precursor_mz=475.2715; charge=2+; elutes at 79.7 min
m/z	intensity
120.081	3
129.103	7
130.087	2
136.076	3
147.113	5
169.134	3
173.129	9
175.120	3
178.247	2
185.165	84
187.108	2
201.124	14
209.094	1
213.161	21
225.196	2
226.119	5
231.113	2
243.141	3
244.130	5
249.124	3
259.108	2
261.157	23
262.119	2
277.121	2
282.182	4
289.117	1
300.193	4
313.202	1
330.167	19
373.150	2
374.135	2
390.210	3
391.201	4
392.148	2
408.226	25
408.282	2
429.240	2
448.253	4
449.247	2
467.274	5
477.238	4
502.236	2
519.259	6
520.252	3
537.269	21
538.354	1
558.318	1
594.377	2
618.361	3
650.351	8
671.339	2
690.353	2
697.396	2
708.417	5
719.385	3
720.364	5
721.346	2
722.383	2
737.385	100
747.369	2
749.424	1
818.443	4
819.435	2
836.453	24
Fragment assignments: 147.113 is y1, 261.157 is y2, 408.226 is y3, 537.269 is y4, 650.351 is y5, 737.385 is y6, 836.453 is y7, 213.161 is b2, 300.193 is b3, 129.103 is y1-H2O, 130.087 is y1-NH3, 244.130 is y2-NH3, 391.201 is y3-NH3, 519.259 is y4-H2O, 720.364 is y6-NH3, 818.443 is y7-H2O, 819.435 is y7-NH3, 282.182 is b3-H2O, 185.165 is a2, 173.129 is internal-SI-CO, 187.108 is internal-VS, 201.124 is internal-SI, 249.124 is internal-EF-CO, 259.108 is internal-EF-H2O, 262.119 is internal-FN, 277.121 is internal-EF, 330.167 is internal-SIE, 477.238 is internal-SIEF, 120.081 is immonium F
Shortlist:
#1 IVSIEFNK - confident
Mods: none; From protein: Dihydropyrimidine dehydrogenase [NADP(+)] (dpyd-1, Q18164); Species: Caenorhabditis elegans; Measured neutral mass: 948.528 Da; Order not fixed by the main ion series: none

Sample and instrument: Organism(s): Caenorhabditis elegans. Sample conditions: material: whole body; genotype: wild type; treatment: Escherichia coli OP50 (control); time: 12 h post L4 (young adult); medium: peptone-free medium plates. The proteins were cleaved with trypsin. MS2 spectra: HCD, acquired on Orbitrap Fusion Lumos.